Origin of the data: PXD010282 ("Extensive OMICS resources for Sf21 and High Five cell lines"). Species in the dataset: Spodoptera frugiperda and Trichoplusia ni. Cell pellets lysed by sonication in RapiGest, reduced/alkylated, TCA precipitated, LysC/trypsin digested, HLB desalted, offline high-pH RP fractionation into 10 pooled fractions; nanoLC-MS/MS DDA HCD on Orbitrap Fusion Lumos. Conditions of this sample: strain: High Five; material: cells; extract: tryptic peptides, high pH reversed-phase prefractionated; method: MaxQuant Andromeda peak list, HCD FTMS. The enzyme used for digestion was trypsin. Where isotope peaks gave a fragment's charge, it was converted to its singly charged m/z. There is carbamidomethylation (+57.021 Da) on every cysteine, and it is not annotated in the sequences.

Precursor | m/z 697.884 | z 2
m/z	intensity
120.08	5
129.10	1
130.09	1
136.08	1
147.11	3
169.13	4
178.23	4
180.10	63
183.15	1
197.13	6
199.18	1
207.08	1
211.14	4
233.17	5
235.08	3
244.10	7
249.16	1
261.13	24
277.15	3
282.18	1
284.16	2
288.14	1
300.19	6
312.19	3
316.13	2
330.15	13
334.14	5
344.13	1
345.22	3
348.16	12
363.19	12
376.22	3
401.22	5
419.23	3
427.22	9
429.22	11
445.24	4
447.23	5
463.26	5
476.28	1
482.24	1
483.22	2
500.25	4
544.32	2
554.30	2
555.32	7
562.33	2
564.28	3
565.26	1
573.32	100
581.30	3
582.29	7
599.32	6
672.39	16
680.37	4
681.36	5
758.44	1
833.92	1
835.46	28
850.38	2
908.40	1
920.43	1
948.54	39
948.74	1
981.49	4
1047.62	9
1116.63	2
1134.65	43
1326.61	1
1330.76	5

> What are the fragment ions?
147.11 [y1], 363.19 [y3], 476.28 [y4], 573.32 [y5], 672.39 [y6], 835.46 [y7], 948.54 [y8], 1047.62 [y9], 1134.65 [y10], 261.13 [b2], 348.16 [b3], 447.23 [b4], 129.10 [y1-H2O], 130.09 [y1-NH3], 555.32 [y5-H2O], 1116.63 [y10-H2O], 197.13 [b2-CH4SO], 284.16 [b3-CH4SO], 330.15 [b3-H2O], 429.22 [b4-H2O], 419.23 [a4], 183.15 [int PL-CO], 207.08 [int M[+15.9949]S-CO], 211.14 [int PL], 235.08 [int M[+15.9949]S], 249.16 [int IY-CO], 277.15 [int IY], 282.18 [int SVI-H2O], 300.19 [int SVI], 312.19 [int PLT], 316.13 [int M[+15.9949]SV-H2O], 334.14 [int M[+15.9949]SV], 376.22 [int VIY], 427.22 [int PLTD], 463.26 [int SVIY], 136.08 [immonium Y]

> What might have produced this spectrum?
LM[+15.9949]SVIYVPLTDK
Estimated confidence: 0.99